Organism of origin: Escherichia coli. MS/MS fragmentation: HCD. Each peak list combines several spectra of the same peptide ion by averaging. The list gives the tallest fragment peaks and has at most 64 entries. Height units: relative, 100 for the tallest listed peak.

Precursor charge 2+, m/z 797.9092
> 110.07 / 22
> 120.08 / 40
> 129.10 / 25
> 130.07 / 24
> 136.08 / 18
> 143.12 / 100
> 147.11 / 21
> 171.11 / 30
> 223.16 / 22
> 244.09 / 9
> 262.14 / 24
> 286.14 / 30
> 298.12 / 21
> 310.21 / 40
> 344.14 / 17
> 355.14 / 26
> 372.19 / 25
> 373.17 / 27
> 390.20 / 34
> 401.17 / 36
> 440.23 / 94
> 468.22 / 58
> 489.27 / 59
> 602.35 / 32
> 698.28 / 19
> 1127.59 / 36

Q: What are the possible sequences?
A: Q(-17.03)WGIDDVPVIVQDK, 0.99

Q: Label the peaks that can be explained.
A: 143.12 internal GI-CO | 440.23 a4 | 489.27 y4 | 468.22 b4 | 310.21 internal PVI | 401.17 internal GIDD | 1127.59 y10 | 390.20 y3 | 602.35 y5 | 286.14 internal GID | 171.11 internal GI | 373.17 y3-NH3 | 355.14 b3 | 372.19 y3-H2O | 129.10 y1-H2O | 262.14 y2 | 298.12 b2 | 147.11 y1 | 698.28 b6 | 344.14 internal IDD | 244.09 internal QD

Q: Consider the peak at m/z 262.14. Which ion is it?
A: Identity of m/z 262.14: y2 - the last 2 residues (DK), charge 1+.

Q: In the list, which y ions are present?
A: y1, y2, y3, y4, y5 and y10.

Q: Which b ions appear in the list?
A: b2, b3, b4 and b6.

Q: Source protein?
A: Multicopper oxidase CueO (cueO, P36649), residues 175 to 188.